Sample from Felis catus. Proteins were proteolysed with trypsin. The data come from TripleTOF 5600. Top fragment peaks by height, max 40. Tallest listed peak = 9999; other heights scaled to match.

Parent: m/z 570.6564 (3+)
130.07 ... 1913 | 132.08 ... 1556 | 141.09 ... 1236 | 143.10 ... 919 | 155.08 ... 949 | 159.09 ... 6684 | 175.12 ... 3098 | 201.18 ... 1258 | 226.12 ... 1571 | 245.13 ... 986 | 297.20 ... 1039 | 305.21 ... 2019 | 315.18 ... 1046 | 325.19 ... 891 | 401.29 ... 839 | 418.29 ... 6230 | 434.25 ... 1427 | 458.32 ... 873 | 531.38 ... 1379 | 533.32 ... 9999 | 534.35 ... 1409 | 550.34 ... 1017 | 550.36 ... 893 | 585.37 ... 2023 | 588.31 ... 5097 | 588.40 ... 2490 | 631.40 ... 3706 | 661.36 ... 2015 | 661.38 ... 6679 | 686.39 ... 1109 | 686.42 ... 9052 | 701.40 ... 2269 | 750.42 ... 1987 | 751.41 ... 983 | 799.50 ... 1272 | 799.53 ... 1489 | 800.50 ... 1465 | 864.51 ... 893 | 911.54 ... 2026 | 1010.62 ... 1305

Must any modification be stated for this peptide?
Yes, the following: an iTRAQ 8-plex tag on the N-terminus and oxidation on M8.

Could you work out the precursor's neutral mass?
By the relation M = (m/z − 1.00728) × 3, M is 1708.947 Da.

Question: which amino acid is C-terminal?
R (arginine).

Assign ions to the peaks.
{"159.09": "immonium W", "175.12": "y1", "305.21": "cleaved tag", "325.19": "y5(2+)", "401.29": "y3", "418.29": "b1", "533.32": "b2", "585.37": "y5-CH4SO", "661.38": "b3", "686.42": "y6-CH4SO", "750.42": "y6", "799.50": "y7-CH4SO"}

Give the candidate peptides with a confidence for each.
(itraq8)-LDQWLTTM(ox)LLR 99%

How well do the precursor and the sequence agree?
The error is -0.9 ppm, given a calculated m/z of 570.6569.

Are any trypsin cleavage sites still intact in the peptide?
Zero missed sites.

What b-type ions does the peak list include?
b1, b2 and b3.

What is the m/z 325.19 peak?
Identity of m/z 325.19: y5(2+) - the last 5 residues (TMLLR), charge 2+.